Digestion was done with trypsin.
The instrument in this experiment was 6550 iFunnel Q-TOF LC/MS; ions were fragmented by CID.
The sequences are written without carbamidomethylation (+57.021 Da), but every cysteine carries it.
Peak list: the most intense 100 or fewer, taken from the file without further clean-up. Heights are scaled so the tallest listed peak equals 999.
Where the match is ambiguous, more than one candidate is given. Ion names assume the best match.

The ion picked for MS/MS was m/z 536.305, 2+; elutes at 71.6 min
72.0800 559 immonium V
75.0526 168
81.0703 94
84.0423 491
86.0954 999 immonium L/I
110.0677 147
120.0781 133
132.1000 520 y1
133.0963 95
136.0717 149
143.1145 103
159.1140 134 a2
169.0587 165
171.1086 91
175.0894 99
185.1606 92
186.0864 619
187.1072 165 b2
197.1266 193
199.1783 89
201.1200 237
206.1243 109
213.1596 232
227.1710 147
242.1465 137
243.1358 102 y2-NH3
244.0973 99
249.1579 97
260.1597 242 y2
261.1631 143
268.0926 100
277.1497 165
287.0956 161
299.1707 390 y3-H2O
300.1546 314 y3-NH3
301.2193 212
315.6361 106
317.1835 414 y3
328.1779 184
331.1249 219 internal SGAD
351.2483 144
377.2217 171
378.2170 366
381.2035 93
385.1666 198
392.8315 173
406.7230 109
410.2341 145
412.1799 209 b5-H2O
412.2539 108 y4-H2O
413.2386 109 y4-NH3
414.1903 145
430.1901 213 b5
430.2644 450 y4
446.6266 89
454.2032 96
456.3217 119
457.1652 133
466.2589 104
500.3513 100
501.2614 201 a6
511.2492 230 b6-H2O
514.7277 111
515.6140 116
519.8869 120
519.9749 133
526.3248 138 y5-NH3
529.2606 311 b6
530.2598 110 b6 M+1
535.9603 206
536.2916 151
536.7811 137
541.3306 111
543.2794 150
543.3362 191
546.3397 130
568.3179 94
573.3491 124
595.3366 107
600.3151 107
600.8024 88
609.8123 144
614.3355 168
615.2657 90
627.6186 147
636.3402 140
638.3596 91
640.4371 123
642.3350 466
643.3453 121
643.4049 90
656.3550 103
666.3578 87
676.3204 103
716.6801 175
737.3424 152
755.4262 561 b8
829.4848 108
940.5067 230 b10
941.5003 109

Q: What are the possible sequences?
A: VSGADVILGQI
Assignment confidence: 0.99

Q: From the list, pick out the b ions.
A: b2, b5, b6, b8 and b10.

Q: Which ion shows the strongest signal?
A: m/z 86.0954: immonium L/I, the immonium ion of leucine or isoleucine.

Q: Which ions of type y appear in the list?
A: y1, y2, y3 and y4.